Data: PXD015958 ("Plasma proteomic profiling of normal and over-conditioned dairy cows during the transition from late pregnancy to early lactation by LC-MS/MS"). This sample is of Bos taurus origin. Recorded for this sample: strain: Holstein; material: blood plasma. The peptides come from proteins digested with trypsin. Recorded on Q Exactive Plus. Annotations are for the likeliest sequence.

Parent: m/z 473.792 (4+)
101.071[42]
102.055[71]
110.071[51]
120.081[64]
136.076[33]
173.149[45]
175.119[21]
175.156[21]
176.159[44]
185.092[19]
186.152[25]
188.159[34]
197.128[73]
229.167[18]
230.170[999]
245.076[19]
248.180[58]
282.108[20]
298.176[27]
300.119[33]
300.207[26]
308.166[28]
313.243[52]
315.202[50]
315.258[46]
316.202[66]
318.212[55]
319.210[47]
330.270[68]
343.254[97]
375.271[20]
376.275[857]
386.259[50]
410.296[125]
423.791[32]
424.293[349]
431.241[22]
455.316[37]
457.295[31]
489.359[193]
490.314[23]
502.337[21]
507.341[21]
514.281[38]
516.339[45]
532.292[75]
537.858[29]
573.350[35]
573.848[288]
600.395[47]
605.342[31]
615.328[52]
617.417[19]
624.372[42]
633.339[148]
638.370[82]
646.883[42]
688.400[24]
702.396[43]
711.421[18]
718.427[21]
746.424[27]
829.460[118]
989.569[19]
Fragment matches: imm(Q) (101.071), imm(E) (102.055), imm(F) (120.081), internal PS (185.092), whole tag (230.170), internal DE (245.076), internal PSD-H2O (282.108), internal PSD (300.119), a1 (315.258), b1 (343.254), y1 (376.275), b3 2+ (424.293), internal K(tmt)P (455.316), y2 (489.359), y7-H2O 2+ (514.281), b5 2+ (516.339), b6 2+ (573.848), y3-NH3 (600.395), y3 (617.417), b7 2+ (638.370), b8 2+ (702.396)
Peptide call: (tmt)-LFK(tmt)PSDEQLK(tmt) (high, 99%)
Modifications: a TMT 6/10/11-plex tag on the N-terminus, a TMT 6/10/11-plex tag on K3 and a TMT 6/10/11-plex tag on K10; Elemental formula: C79[13C]12H149N16[15N]3O23; Monoisotopic mass: 1891.1387 Da; Share of listed intensity explained: 65%; Cleavages seen: 7 of 9; Protein: IGK protein (IGK, Q05B55); Residues: 142-151; Protein's organism: Bos taurus; Neutral mass: 1891.139 Da